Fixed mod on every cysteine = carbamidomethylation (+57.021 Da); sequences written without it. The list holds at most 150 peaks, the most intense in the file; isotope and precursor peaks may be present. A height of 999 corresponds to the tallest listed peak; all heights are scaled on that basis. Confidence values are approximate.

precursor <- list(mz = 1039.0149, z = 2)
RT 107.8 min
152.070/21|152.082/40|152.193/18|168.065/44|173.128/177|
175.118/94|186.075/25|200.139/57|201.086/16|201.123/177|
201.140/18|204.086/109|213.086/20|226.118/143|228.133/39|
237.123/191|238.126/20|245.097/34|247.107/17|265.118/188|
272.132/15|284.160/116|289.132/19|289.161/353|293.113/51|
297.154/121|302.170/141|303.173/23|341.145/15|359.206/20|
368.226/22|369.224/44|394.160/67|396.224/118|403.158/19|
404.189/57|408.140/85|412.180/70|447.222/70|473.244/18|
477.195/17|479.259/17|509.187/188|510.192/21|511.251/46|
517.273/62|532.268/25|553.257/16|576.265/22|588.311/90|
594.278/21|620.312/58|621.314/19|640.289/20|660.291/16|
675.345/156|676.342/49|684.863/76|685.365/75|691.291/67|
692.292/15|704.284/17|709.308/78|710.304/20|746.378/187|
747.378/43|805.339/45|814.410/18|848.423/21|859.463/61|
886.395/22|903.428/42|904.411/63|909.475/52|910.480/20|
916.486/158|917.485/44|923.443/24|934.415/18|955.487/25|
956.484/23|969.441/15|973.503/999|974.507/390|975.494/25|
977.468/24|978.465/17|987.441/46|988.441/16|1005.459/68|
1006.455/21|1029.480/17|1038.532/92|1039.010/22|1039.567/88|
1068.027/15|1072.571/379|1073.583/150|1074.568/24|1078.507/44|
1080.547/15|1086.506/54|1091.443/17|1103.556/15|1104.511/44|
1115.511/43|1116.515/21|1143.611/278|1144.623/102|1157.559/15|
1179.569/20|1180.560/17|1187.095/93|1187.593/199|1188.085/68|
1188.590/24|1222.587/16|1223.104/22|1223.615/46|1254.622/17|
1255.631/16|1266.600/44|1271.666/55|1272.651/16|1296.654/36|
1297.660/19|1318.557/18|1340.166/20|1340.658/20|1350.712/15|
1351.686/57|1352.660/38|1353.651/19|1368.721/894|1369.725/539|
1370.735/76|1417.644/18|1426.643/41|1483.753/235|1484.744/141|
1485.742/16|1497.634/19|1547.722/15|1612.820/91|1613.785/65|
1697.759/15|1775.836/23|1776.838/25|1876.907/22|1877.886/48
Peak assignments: y1 175.12 | y2 289.16 | y3 404.19 | y4 517.27 | y5 588.31 | y6 675.35 | y7 746.38 | y8 859.46 | y9 916.49 | y10 973.50 | y11 1072.57 | y12 1143.61 | y13 1271.67 | y14 1368.72 | y14++ 684.86 | y15 1483.75 | y17 1775.84 | y18 1876.91 | b2 201.12 | b3 302.17 | b5 594.28 | b6 709.31 | b8 934.42 | b9 1005.46 | b10 1104.51 | y2-NH3 272.13 | y10-H2O 955.49 | y14-H2O 1350.71 | y14-NH3 1351.69 | b3-H2O 284.16 | b4-H2O 447.22 | b5-H2O 576.27 | b6-H2O 691.29 | b9-H2O 987.44 | b10-H2O 1086.51 | a2 173.13 | prec++ 1039.01 | internal DP 213.09 | internal PQ 226.12 | internal AVG 228.13 | internal TY-CO 237.12 | internal TY-H2O 247.11 | internal TY 265.12 | internal YE 293.11 | internal PQA 297.15 | internal DPQ 341.15 | internal TYE 394.16 | internal PQAV 396.22 | internal YED 408.14 | internal DPQA 412.18 | internal TYED 509.19 | internal TY-CO iso1 238.13 | b3 iso1 303.17 | internal TYED iso1 510.19 | y6 iso1 676.34 | y14++ iso1 685.37 | b6-H2O iso1 692.29 | y7 iso1 747.38 | y9 iso1 917.49 | y10-H2O iso1 956.48 | y10 iso1 974.51 | b9-H2O iso1 988.44 | b9 iso1 1006.46 | y11 iso1 1073.58 | y12 iso1 1144.62 | y14 iso1 1369.73 | y14 iso2 1370.74 | y15 iso1 1484.74 | y15 iso2 1485.74 | y17 iso1 1776.84
Top hit: TVTYEDPQAVGGLASALDNR, probability 99%
Precursor error: +1.4 ppm | Bonds covered: 17 of 19 | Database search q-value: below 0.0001 | Precursor neutral mass: 2076.015 Da

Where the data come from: Origin (species): Mus musculus. The sample: material: whole brain; genotype: microglia-specific Grb2 knockout (Cx3cr1-Cre Grb2 fl/fl); health: hydrocephalus. Digest: trypsin. Acquisition: HCD on Q Exactive Plus.